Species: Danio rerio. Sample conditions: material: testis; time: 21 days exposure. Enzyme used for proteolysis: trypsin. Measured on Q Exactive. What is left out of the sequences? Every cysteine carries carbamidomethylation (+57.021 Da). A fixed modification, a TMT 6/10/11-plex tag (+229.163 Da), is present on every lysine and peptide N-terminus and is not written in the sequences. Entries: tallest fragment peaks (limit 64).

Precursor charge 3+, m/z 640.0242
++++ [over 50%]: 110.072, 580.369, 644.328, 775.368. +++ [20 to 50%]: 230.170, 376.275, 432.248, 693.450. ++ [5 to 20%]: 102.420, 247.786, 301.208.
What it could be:
1. AMPDMIISHLFGK - 99%
Calculated mass: 1917.0622 Da | Error: -5.9 ppm | Protein match: Protein NDRG1a isoform X1 (ndrg1a, A0AC58HZ95) | Protein positions: 183-195 | Taxon: Danio rerio | Neutral mass: 1917.051 Da | Cleavage: one end was not made by the enzyme | Residues the ladder does not order: P3-D4, I6-H9, F11-G12
Annotated peaks:
775.368: b5+
110.072: H immonium
580.369: y3+
644.328: b4+
432.248: b2+
693.450: y4+
376.275: y1+
230.170: intact tag
301.208: b1+